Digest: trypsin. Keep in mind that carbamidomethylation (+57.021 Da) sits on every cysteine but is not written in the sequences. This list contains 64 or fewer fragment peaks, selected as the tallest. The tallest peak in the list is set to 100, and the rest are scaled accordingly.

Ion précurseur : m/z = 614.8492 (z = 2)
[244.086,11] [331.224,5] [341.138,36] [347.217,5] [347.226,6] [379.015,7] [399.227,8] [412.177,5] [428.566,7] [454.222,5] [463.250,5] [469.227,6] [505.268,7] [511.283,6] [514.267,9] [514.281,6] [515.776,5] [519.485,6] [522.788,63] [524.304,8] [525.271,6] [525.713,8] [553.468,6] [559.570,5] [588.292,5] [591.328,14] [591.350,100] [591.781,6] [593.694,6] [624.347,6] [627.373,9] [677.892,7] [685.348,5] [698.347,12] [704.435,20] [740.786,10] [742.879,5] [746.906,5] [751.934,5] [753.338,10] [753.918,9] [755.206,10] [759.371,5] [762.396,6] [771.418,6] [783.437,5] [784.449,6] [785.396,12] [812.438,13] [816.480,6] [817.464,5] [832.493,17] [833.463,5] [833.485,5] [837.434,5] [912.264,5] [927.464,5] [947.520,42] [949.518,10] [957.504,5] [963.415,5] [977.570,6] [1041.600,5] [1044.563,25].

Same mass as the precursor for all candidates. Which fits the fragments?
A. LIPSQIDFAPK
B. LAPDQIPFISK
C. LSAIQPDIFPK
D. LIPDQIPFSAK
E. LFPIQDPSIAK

B, namely LAPDQIPFISK. Tally of matched b and y ions: 0 for A, 8 for B, 0 for C, 0 for D and 0 for E.

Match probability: 0.99
Fragment annotation: [(347.23, "y_3"), (591.35, "y_5"), (704.44, "y_6"), (832.49, "y_7"), (947.52, "y_8"), (1044.56, "y_9"), (522.79, "y_9++"), (525.27, "b_5"), (514.28, "y_9-NH3++"), (698.35, "internal PDQIPF")]